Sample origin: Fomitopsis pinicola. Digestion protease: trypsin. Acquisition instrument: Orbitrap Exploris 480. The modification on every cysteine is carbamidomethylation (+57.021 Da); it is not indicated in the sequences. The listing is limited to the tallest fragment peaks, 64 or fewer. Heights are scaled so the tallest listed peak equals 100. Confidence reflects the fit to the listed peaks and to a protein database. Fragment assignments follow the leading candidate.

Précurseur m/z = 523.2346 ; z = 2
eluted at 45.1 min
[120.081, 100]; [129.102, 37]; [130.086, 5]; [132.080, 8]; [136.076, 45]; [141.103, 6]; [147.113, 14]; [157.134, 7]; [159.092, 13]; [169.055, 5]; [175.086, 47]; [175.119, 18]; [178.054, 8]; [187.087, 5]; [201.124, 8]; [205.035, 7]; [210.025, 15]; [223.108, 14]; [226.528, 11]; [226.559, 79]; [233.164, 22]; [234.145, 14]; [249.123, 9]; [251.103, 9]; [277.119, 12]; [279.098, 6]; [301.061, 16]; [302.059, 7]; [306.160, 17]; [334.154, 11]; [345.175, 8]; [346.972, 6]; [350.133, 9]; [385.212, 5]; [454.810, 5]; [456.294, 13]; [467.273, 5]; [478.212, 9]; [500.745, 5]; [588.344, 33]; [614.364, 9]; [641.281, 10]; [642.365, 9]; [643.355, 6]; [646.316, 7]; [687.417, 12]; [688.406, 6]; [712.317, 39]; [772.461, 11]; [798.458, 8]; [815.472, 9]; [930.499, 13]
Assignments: 147.113 [y1]; 234.145 [y2]; 478.212 [y4]; 641.281 [y5]; 712.317 [y6]; 334.154 [b2]; 129.102 [y1-18]; 130.086 [y1-17]; 345.175 [y3-18]; 306.160 [a2]; 350.133 [internal-AYD]; 120.081 [Imm-F]; 136.076 [Imm-Y]; 159.092 [Imm-W]
Interpretation: FWAYDESK, 99%
PTMs: none
Matched intensity: 41%
Bonds covered: 5 of 7
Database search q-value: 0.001
Further peaks fit a co-eluting peptide: IFESYDQVGIKDR (3+, m/z 523.94): 175.119 [y1]; 588.344 [y5]; 687.417 [y6]; 815.472 [y7]; 930.499 [y8]